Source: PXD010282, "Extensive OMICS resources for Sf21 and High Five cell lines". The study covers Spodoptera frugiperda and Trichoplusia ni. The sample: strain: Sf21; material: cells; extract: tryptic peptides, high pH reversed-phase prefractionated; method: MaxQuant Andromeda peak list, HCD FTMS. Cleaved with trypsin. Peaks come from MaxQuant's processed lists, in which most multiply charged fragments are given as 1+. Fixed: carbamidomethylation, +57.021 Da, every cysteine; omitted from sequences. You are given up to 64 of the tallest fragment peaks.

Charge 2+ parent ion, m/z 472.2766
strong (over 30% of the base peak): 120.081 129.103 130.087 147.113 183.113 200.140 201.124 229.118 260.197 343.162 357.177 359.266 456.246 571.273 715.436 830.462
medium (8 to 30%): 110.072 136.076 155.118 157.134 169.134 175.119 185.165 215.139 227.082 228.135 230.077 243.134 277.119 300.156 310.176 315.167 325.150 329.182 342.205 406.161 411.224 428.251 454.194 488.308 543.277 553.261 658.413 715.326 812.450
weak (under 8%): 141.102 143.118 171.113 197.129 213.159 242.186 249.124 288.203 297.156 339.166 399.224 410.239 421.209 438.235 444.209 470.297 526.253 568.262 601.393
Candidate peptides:
1) DIGGLDILK | 98%
Modifications: none | Elemental formula: C42H74N10O14 | Precursor error: +0.1 ppm | Matched intensity: 48% | Backbone bonds with an ion: 7 of 8 | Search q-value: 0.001 | From protein: Peroxisomal ATPase PEX6 (LOC113506747, A0A7E5WY16) | Protein's organism: Trichoplusia ni | Measured neutral mass: 942.539 Da
What each peak is: 147.113 = y_1, 260.197 = y_2, 488.308 = y_4, 601.393 = y_5, 658.413 = y_6, 715.436 = y_7, 229.118 = b_2, 343.162 = b_4, 456.246 = b_5, 571.273 = b_6, 129.103 = y_1-H2O, 130.087 = y_1-NH3, 242.186 = y_2-H2O, 470.297 = y_4-H2O, 325.150 = b_4-H2O, 438.235 = b_5-H2O, 553.261 = b_6-H2O, 201.124 = a_2, 315.167 = a_4, 428.251 = a_5, 543.277 = a_6, 228.135 = int. IGG, 342.205 = int. LDI, 399.224 = int. GLDI